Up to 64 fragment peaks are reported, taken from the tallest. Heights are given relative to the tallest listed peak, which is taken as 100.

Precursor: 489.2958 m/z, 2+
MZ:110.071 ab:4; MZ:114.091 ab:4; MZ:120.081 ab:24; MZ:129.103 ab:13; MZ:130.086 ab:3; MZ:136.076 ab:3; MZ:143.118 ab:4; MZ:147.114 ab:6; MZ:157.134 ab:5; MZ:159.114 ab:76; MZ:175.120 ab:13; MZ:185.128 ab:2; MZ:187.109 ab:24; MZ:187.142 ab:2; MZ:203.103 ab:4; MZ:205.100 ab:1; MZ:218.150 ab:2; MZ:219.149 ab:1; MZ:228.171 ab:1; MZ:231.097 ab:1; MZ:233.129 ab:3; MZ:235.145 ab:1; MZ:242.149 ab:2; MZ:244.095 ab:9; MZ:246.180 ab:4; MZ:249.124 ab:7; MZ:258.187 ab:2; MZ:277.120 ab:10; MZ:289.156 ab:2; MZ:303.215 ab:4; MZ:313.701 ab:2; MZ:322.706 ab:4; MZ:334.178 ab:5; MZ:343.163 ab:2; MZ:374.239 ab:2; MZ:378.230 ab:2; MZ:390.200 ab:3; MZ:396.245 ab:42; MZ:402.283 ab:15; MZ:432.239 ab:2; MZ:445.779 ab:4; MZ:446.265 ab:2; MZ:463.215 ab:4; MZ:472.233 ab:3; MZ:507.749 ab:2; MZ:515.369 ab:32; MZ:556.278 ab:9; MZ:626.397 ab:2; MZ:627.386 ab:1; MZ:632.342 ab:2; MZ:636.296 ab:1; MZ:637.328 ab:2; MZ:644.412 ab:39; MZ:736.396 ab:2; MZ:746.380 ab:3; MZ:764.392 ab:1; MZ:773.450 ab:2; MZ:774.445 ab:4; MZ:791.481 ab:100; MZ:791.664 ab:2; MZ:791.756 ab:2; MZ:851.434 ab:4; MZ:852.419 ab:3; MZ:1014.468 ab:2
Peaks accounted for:
- 175.120: y1 +R
- 303.215: y2 +K
- 402.283: y3 +V
- 515.369: y4 +I
- 258.187: y4^2
- 644.412: y5 +E
- 791.481: y6 +F
- 396.245: y6^2
- 445.779: y7^2 +V
- 187.109: b2 +SV
- 334.178: b3 +F
- 626.397: y5-H2O
- 627.386: y5-NH3
- 313.701: y5-H2O^2
- 159.114: a2
- 228.171: internal-VK
- 249.124: internal-FE-CO
- 277.120: internal-FE
- 120.081: immonium F
Proposed peptides:
1. SVFEIVKR, confident, 99%
Theoretical neutral mass: 976.5706 Da | Mass error: +6.6 ppm | Explained intensity: 75% | Protein: Methyltransferase domain protein (DEACI_2035, A0A8S0VXR8) | Protein positions: 2-9 | Species: Acididesulfobacillus acetoxydans | Measured neutral mass: 976.577 Da | Stretches of unproven order: none

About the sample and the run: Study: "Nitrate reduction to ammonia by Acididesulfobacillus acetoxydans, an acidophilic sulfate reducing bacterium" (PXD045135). This one is from Acididesulfobacillus acetoxydans. Protease used: trypsin. Which instrument and fragmentation? Orbitrap Exploris 480 and HCD.